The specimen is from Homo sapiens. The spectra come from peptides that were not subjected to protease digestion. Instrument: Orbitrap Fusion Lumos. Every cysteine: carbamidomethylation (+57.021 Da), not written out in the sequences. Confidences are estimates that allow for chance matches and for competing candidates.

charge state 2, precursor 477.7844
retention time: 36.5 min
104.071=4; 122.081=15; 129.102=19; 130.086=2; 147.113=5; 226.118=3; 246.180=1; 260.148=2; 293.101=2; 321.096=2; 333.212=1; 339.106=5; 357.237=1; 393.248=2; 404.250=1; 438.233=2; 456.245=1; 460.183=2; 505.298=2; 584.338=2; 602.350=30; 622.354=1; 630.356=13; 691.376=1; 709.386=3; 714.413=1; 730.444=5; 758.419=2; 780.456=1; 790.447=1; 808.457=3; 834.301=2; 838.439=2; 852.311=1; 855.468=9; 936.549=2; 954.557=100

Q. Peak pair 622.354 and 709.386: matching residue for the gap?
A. A gap of 87.032 fits serine (S), residue mass 87.032.

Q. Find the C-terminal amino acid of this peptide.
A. Lysine [K].

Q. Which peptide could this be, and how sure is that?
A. [-17.0265]-QLKPTASVK (confidence 99%)

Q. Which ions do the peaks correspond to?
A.
129.102 → y1-H2O+
130.086 → y1-NH3+
147.113 → y1+
246.180 → y2+
333.212 → y3+
404.250 → y4+
456.245 → internal PTASV
505.298 → y5+
584.338 → y6-H2O+
602.350 → y6+
622.354 → b6+
691.376 → b7-H2O+
709.386 → b7+
730.444 → y7+
780.456 → a8+
790.447 → b8-H2O+
808.457 → b8+
954.557 → prec+

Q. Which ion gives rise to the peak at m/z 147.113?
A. mz=147.113; ion=y1+; description=the last residue (K), charge 1+